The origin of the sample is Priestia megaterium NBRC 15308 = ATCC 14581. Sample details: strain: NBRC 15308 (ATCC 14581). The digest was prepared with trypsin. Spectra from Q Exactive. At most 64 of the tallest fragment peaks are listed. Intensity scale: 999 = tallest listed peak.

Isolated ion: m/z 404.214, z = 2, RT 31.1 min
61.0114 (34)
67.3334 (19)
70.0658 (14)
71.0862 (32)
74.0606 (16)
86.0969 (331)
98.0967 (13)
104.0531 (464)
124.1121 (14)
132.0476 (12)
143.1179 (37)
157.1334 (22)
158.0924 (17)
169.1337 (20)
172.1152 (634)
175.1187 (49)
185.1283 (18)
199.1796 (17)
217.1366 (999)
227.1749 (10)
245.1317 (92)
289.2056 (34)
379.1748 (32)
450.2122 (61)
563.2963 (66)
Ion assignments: 175.1187 y1 +R; 379.1748 y3 +TC; 450.2122 y4 +A; 563.2963 y5 +L; 245.1317 b2 +MI; 158.0924 y1-NH3; 217.1366 a2; 157.1334 int(LA-CO); 185.1283 int(LA); 199.1796 int(IL-CO); 227.1749 int(IL); 74.0606 imm. T; 86.0969 imm. L/I; 104.0531 imm. M
Likeliest peptide: MILATCR
Confidence: near certain, 99%
Other possibilities: none found
Backbone bonds with an ion: 4 of 6
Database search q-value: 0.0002
Protein: Large ribosomal subunit protein uL2 (rplB, A0A0B6AN09)
Organism: Priestia megaterium